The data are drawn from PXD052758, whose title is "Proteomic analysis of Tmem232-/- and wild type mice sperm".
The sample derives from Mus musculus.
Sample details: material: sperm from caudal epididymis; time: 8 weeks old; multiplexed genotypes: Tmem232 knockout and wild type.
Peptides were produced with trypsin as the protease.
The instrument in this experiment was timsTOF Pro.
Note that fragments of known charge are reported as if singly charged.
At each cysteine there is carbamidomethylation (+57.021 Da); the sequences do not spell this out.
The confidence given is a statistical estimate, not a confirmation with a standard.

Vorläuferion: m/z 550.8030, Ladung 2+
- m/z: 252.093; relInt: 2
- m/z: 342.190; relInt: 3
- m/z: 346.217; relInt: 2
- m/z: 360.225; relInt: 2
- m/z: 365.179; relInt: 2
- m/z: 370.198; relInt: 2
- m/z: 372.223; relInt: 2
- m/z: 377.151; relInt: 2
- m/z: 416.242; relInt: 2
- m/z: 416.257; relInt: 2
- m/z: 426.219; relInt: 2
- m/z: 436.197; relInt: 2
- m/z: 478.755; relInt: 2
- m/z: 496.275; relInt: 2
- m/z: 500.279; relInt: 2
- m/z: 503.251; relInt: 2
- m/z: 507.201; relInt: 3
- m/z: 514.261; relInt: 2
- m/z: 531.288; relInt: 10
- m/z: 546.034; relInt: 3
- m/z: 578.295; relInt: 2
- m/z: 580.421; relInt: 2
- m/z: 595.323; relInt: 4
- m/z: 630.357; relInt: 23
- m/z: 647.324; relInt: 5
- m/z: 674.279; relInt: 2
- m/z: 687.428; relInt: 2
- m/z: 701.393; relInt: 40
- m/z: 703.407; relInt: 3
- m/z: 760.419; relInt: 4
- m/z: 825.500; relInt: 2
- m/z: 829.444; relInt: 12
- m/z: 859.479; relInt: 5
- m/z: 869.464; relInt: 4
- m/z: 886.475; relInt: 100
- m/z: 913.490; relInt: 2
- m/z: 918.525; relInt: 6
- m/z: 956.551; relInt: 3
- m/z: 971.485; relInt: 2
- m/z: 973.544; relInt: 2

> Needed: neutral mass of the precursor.
Applying (m/z − 1.00728) × 2 yields 1099.591 Da.

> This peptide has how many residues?
10 residues long.

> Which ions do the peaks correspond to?
342.190 = y6-H2O 2+, 416.257 = y3, 500.279 = y9 2+, 514.261 = y4-NH3, 531.288 = y4, 630.357 = y5, 701.393 = y6, 829.444 = y7, 886.475 = y8

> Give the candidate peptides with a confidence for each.
TIGQAVDQIR
Conf.: 99%